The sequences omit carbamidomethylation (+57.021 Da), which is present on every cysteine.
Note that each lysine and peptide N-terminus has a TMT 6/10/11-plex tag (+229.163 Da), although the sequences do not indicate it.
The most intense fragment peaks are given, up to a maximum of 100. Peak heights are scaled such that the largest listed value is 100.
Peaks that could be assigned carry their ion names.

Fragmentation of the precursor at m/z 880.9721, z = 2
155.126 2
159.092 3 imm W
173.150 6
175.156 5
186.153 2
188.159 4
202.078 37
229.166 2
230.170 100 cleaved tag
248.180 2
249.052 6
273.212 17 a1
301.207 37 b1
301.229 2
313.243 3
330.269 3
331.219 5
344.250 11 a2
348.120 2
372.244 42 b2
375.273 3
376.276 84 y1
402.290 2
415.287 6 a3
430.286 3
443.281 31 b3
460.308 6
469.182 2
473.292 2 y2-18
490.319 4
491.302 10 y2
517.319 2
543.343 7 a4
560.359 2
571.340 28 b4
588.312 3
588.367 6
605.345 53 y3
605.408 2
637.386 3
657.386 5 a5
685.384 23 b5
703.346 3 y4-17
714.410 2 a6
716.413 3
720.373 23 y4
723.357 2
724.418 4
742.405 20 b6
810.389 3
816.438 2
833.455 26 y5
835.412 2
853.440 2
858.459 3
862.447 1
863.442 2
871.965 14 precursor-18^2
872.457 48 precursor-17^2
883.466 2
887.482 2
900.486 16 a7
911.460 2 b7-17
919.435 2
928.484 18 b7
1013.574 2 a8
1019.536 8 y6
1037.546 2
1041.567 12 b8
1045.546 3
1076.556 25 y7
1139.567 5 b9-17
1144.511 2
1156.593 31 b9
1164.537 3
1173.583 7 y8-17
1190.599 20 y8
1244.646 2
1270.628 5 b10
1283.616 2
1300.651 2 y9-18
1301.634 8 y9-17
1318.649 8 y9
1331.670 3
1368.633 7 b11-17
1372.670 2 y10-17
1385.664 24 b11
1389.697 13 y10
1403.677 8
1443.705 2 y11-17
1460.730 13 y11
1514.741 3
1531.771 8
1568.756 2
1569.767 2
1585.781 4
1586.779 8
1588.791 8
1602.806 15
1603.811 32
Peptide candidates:
  AAAQNGWLDNDK (99%)
Modifications: only the fixed ones; Theoretical neutral mass: 1759.9259 Da; Precursor error: +2.1 ppm; Explained intensity: 77%; Backbone bonds with an ion: 11 of 11; Measured neutral mass: 1759.930 Da

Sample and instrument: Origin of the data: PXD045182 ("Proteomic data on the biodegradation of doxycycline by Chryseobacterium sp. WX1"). The sample material stems from Chryseobacterium sp. P567. The sample: strain: WX1; material: cells; time: 24 h; medium: doxycycline degradation medium. Proteins were cut into peptides with trypsin. Peptides were fragmented with HCD and the spectra were recorded on Orbitrap Exploris 480.